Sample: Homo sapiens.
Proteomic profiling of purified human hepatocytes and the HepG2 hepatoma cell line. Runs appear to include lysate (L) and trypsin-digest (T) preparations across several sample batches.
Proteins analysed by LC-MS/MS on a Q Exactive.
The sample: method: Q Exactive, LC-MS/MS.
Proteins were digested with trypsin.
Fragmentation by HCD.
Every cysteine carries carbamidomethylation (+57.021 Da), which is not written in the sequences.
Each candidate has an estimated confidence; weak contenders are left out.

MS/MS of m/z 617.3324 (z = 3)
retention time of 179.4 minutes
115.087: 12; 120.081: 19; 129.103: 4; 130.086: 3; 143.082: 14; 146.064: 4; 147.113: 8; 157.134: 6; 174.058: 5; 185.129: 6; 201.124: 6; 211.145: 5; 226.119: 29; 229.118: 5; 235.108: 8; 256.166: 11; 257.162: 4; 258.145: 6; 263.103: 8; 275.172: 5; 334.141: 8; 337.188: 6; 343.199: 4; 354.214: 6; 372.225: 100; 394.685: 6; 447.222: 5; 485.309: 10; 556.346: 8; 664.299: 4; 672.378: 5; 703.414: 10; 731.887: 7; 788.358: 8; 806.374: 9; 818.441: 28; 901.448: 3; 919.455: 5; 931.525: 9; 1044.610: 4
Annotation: 147.113 = y1, 275.172 = y2, 372.225 = y3, 485.309 = y4, 556.346 = y5, 703.414 = y6, 818.441 = y7, 931.525 = y8, 1044.610 = y9, 143.082 = b2, 256.166 = b3, 343.199 = b4, 806.374 = b9, 919.455 = b10, 129.103 = y1-H2O, 130.086 = y1-NH3, 257.162 = y2-H2O, 258.145 = y2-NH3, 354.214 = y3-H2O, 788.358 = b9-H2O, 901.448 = b10-H2O, 115.087 = a2, 157.134 = internal-AL-CO, 185.129 = internal-AL, 201.124 = internal-LS, 211.145 = internal-IP, 226.119 = internal-PQ, 229.118 = internal-ID, 235.108 = internal-DF-CO, 263.103 = internal-DF, 334.141 = internal-DFA, 447.222 = internal-IDFA, 120.081 = immonium F
Likeliest peptide: AALSGGTTM(ox)IIDFAIPQK
Posterior probability: 99%
Close rivals: none in contention
Elemental formula: C82H136N20O26S
Precursor mass error: +5.3 ppm
Share of listed intensity explained: 91%
Bonds covered: 12 of 17
Protein: Dihydropyrimidinase (DPYS, Q14117)
Residues: 89-106